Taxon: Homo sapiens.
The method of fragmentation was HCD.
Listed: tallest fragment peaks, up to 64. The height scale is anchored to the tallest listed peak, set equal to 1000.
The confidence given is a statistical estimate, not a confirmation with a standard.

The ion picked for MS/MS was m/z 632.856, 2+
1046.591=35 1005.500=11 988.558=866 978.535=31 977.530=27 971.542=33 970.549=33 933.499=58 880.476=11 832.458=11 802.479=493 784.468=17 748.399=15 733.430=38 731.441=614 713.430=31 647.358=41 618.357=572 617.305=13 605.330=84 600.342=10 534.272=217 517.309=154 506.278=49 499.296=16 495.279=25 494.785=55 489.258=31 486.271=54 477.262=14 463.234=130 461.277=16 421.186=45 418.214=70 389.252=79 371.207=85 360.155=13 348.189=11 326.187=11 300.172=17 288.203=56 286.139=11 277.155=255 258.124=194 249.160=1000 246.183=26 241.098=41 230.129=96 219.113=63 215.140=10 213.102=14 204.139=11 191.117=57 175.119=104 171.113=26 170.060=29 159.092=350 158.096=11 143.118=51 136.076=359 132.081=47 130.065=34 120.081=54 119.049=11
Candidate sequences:
1) YIWALTQTLR (prob. 0.99)
Molecular formula: C60H93N15O15
Calculated monoisotopic mass: 1263.6976 Da
Observed mass: 1263.697 Da
Assignments: {"136.076": "Imm-Y", "159.092": "Imm-W", "175.119": "y1", "215.140": "internal LT", "230.129": "internal WA-CO", "249.160": "a2", "258.124": "internal WA", "277.155": "b2", "288.203": "y2", "300.172": "internal IW", "371.207": "internal IWA", "389.252": "y3", "463.234": "b3", "486.271": "y8-NH3²⁺", "494.785": "y8²⁺", "499.296": "y4-H2O", "506.278": "a4", "517.309": "y4", "534.272": "b4", "600.342": "y5-H2O", "618.357": "y5", "647.358": "b5", "713.430": "y6-H2O", "731.441": "y6", "748.399": "b6", "784.468": "y7-H2O", "802.479": "y7", "970.549": "y8-H2O", "988.558": "y8"}